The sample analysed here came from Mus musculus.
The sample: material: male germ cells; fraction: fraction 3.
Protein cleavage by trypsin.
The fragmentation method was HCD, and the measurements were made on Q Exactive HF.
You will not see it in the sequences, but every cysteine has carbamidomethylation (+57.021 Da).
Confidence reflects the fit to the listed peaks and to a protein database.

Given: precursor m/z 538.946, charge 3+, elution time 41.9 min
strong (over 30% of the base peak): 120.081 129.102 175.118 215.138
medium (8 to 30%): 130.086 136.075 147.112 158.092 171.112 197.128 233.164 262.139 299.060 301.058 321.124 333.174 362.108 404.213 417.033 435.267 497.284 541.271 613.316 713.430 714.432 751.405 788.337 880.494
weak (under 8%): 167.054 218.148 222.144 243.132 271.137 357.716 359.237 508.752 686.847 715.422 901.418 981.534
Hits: {"ELFGTGMKPIHAADK": "99%"}
PTMs: none; Formula: C72H115N19O21S; Explained intensity: 50%; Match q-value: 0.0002; Taxon: Mus musculus; Neutral mass: 1613.816 Da
Ion assignments: 120.081 (imm. F), 129.102 (y1-H2O), 130.086 (y1-NH3), 147.112 (y1), 215.138 (a2), 243.132 (b2), 262.139 (y2), 271.137 (y5²⁺), 333.174 (y3), 404.213 (y4), 541.271 (y5), 613.316 (y12²⁺), 686.847 (y13²⁺), 751.405 (y7)